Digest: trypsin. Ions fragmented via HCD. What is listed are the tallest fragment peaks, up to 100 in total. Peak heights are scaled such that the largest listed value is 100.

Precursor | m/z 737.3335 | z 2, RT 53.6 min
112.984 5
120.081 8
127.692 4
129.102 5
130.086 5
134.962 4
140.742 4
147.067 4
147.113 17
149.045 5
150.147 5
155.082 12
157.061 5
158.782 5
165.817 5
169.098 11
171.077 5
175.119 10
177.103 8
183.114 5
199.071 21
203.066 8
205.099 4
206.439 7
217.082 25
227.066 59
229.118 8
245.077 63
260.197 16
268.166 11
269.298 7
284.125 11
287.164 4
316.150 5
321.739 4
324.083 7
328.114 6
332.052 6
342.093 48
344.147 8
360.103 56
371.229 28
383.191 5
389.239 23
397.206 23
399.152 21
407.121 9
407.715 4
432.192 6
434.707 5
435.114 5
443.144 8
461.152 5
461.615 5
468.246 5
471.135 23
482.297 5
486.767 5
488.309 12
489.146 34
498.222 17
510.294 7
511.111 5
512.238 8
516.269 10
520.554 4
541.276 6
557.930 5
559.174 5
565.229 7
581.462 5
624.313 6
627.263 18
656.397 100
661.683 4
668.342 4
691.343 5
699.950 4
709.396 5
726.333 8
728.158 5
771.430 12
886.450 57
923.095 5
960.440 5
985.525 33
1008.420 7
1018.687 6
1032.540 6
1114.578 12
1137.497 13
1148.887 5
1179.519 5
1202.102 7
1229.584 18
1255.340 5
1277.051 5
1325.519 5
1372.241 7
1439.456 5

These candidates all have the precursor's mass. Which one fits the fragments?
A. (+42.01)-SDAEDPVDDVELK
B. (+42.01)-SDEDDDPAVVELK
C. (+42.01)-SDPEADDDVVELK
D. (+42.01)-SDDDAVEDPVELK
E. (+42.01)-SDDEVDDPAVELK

(E)

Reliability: 99%
Labelled peaks: y1-H2O (129.102); y1-NH3 (130.086); y1 (147.113); PA internal (169.098); a2 (217.082); b2-H2O (227.066); EV internal (229.118); b2 (245.077); y2 (260.197); PAV internal (268.166); DPA internal (284.125); DDP internal (328.114); b3-H2O (342.093); DEV internal (344.147); b3 (360.103); y3-H2O (371.229); DPAV internal (383.191); y3 (389.239); PAVE internal (397.206); DDPA internal (399.152); a4 (461.152); b4-H2O (471.135); y4 (488.309); b4 (489.146); PAVEL internal (510.294); y6 (656.397); y7 (771.430); y8 (886.450); y9 (985.525); y11 (1229.584)